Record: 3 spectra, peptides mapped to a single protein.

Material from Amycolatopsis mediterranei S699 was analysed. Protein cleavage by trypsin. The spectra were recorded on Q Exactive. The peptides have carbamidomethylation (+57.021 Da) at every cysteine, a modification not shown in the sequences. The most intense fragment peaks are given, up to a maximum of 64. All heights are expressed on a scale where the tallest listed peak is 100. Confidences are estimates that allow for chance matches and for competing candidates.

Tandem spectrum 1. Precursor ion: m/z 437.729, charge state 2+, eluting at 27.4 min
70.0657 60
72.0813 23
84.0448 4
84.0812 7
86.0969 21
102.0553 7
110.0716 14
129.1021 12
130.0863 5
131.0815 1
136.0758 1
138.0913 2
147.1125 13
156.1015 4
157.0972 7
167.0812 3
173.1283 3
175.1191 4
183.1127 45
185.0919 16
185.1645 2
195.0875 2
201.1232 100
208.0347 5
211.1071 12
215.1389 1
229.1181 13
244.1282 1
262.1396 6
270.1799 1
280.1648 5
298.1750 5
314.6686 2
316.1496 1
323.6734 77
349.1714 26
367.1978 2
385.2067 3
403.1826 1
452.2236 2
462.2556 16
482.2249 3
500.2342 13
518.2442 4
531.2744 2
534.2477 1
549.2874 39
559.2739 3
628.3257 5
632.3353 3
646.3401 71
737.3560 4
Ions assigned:
70.0657,Imm-P
72.0813,Imm-V
84.0448,Imm-E-18
84.0812,Imm-K-17
86.0969,Imm-L/I
102.0553,a_1
129.1021,y_1-18
130.0863,y_1-17
147.1125,y_1
157.0972,internal PS-28
167.0812,internal PS-18
185.0919,internal PS
201.1232,a_2
211.1071,b_2-18
229.1181,b_2
244.1282,y_2-18
262.1396,y_2
298.1750,a_3
314.6686,y_6-18^2
316.1496,internal ISD
323.6734,y_6^2
349.1714,y_3
385.2067,internal PSIS
403.1826,internal SISD
462.2556,y_4
500.2342,internal PSISD
531.2744,y_5-18
549.2874,y_5
628.3257,y_6-18
646.3401,y_6
Putative peptide: EVPSISDK (99%)

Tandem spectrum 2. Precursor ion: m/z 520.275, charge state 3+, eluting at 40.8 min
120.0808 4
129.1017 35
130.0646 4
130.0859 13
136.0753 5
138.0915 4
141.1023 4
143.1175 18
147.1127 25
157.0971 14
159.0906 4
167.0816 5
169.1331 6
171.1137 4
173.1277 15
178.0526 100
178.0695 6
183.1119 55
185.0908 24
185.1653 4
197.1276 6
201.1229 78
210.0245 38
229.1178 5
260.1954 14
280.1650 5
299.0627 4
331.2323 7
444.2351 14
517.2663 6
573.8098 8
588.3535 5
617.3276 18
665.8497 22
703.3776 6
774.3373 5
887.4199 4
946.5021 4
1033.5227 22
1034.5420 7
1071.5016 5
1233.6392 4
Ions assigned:
129.1017,y_1-18
130.0859,y_1-17
147.1127,y_1
159.0906,Imm-W
201.1229,a_2
229.1178,b_2
260.1954,y_2
331.2323,y_3
444.2351,y_12^3
517.2663,y_9^2
573.8098,y_10^2
588.3535,y_5
617.3276,y_11^2
665.8497,y_12^2
703.3776,y_6
946.5021,y_8
1033.5227,y_9
1233.6392,y_11
Putative peptide: EVPSISDKDAWALK (99%)

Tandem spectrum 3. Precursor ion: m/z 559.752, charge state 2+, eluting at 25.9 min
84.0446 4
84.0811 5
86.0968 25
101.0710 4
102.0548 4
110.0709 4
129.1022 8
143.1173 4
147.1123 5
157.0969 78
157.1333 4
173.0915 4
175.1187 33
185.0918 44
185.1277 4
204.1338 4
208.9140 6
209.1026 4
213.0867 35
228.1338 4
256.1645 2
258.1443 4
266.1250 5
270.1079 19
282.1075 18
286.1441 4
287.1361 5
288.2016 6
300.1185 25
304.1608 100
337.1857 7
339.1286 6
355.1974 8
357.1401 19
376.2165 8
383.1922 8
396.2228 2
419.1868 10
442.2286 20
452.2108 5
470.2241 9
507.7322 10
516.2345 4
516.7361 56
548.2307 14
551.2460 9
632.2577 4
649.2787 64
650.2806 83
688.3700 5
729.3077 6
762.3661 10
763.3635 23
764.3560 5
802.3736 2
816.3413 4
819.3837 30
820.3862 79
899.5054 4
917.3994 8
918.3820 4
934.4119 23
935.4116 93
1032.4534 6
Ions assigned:
84.0446,Imm-E-18
86.0968,Imm-L/I
102.0548,Imm-E
157.0969,a_2
175.1187,y_1
185.0918,b_2
213.0867,internal PD
270.1079,internal PDG
282.1075,b_3-18
287.1361,y_2-17
300.1185,b_3
304.1608,y_2
339.1286,b_4-18
357.1401,b_4
383.1922,internal PDGL
419.1868,y_3
442.2286,a_5
452.2108,b_5-18
470.2241,b_5
516.2345,y_9^2
548.2307,y_4
632.2577,y_5-17
649.2787,y_5
762.3661,y_6
819.3837,y_7
934.4119,y_8
Putative peptide: SPDGLTEDER (99%)

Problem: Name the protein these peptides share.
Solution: Ribonucleoside-diphosphate reductase subunit beta (RAM_14630, A0A9R0U860).

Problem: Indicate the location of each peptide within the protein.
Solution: SPDGLTEDER (75-84), EVPSISDK (156-163), EVPSISDKDAWALK (156-169).

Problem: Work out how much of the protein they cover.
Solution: Coverage 7% (24/357 residues).